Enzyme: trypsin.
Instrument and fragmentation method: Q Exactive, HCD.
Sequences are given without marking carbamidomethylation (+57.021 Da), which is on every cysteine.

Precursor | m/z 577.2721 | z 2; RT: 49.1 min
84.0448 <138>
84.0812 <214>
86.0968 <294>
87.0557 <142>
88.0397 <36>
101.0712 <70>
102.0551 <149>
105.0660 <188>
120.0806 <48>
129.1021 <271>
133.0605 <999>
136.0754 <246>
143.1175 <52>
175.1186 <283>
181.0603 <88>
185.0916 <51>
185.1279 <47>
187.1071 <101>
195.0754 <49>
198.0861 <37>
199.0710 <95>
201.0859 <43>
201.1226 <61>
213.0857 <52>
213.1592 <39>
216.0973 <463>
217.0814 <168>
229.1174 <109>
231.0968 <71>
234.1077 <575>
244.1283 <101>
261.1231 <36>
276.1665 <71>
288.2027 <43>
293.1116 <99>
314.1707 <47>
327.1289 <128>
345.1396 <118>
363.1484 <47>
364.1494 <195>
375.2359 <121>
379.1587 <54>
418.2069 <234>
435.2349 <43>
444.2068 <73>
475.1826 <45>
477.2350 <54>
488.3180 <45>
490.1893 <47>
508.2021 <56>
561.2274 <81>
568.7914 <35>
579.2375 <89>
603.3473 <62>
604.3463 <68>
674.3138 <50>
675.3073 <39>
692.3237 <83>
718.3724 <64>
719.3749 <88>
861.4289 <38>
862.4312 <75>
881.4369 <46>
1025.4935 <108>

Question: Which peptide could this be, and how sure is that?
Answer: SQYEALVETN (secure, 99%)

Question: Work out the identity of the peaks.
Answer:
y1	133.0605
y2	234.1077
b2	216.0973
imm(L/I)	86.0968
imm(Y)	136.0754
internal-YEA	364.1494
y2-NH3	217.0814
imm(E)	102.0551
imm(N)	87.0557
imm(E-H2O)	84.0448
y3-H2O	345.1396
internal-VE	229.1174
internal-YE	293.1116
b2-NH3	199.0710
b5	579.2375
b6	692.3237
b5-H2O	561.2274
y4-H2O	444.2068
internal-ET	231.0968
imm(Q)	101.0712
internal-VE-CO	201.1226
b4	508.2021
b3	379.1587
internal-YEAL	477.2350
internal-ET-H2O	213.0857
b6-H2O	674.3138
internal-AL	185.1279
b4-H2O	490.1893
internal-EAL	314.1707
y3	363.1484
internal-EA	201.0859
internal-LV	213.1592
b2-H2O	198.0861

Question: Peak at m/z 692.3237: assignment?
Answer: You are looking at b6 at m/z 692.3237, which corresponds to the first 6 residues (SQYEAL), charge 1+.